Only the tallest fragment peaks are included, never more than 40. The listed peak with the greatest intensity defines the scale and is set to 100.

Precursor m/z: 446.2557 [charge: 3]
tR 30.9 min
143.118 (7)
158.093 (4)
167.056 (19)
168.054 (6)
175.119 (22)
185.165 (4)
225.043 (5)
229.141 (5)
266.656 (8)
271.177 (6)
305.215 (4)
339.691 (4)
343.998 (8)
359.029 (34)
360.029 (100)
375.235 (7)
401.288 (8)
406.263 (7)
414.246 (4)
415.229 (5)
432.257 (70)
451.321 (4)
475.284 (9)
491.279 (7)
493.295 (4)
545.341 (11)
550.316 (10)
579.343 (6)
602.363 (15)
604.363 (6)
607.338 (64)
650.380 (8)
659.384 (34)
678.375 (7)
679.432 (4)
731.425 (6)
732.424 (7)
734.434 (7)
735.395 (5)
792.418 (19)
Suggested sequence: (tmtpro)-TSGGAGGLGSLR (very high)
Modifications: a TMTpro tag on the N-terminus
Theoretical neutral mass: 1335.7431 Da
Mass error: +1.6 ppm
Cleavages seen: 10 of 11
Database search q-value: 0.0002
Species: Mus musculus
Precursor neutral mass: 1335.745 Da
Peak annotations: 158.093 -> y1-NH3 | 175.119 -> y1 | 271.177 -> y2-NH3 | 305.215 -> cleaved tag | 375.235 -> y3 | 406.263 -> b1 | 414.246 -> y4-H2O | 415.229 -> y4-NH3 | 432.257 -> y4 | 475.284 -> b2-H2O | 493.295 -> b2 | 545.341 -> y5 | 550.316 -> b3 | 579.343 -> a4 | 602.363 -> y6 | 607.338 -> b4 | 650.380 -> a5 | 659.384 -> y7 | 678.375 -> b5 | 735.395 -> b6 | 792.418 -> b7

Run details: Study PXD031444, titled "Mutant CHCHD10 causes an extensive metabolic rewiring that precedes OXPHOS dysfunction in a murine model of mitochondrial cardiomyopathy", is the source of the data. The sample was prepared from Mus musculus. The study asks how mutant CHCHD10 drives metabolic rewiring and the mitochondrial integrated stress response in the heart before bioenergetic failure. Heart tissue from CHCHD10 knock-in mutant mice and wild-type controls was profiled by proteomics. Sample conditions: material: heart. Cleaved with trypsin. The mass spectrometer used was Orbitrap Fusion Lumos, with HCD as the fragmentation method.